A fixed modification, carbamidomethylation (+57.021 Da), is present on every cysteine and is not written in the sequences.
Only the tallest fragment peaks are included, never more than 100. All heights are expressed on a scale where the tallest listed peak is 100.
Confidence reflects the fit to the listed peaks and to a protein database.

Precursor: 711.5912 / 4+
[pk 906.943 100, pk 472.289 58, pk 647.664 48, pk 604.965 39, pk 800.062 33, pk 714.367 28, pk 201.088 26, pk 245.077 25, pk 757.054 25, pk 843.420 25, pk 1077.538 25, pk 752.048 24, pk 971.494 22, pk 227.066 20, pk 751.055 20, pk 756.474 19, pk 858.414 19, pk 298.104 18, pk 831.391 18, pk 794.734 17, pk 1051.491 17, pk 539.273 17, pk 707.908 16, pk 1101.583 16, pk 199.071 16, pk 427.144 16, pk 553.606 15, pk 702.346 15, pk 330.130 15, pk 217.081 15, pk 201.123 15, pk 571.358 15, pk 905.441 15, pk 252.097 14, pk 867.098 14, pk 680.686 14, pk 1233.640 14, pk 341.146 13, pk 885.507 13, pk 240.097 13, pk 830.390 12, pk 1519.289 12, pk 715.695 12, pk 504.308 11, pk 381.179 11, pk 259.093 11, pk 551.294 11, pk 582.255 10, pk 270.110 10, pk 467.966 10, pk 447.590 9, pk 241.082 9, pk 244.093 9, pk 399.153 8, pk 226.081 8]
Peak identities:
y4	472.289
y5 +V	571.358
y7 +GK	756.474
y8 +E	885.507
y10 +SE	1101.583
y10^2+	551.294
y15^3+	553.606
y16^2+ +G	858.414
y17^2+ +P	906.943
y17^3+	604.965
y18^3+ +K	647.664
y19^3+ +V	680.686
y20^3+ +T	714.367
y21^3+ +Q	757.054
y22^3+ +E	800.062
b2 +ED	245.077
b2-H2O	227.066
b3-H2O	298.104
b4-H2O	427.144
a2	217.081
internal-AE	201.088
internal-TV	201.123
internal-EE-H2O	241.082
internal-EE	259.093
internal-AEE	330.130
internal-PGPE	381.179
First choice: EDAEEQTVKPGPEEAMSEEGKVPLSR with an M+1 precursor - 0.70 / EDAEEQ(deam)TVKPGPEEAMSEEGKVPLSR - 0.15
Either deamidation, or the instrument picked a heavier isotope.
Species: Mus musculus

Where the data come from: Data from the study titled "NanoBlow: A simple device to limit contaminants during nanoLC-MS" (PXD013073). This one is from Mus musculus. Recorded for this sample: material: brain tryptic digest; dose: 100 ng peptide injected. The protein sample was treated with trypsin for digestion. MS instrument: Q Exactive | fragmentation: HCD.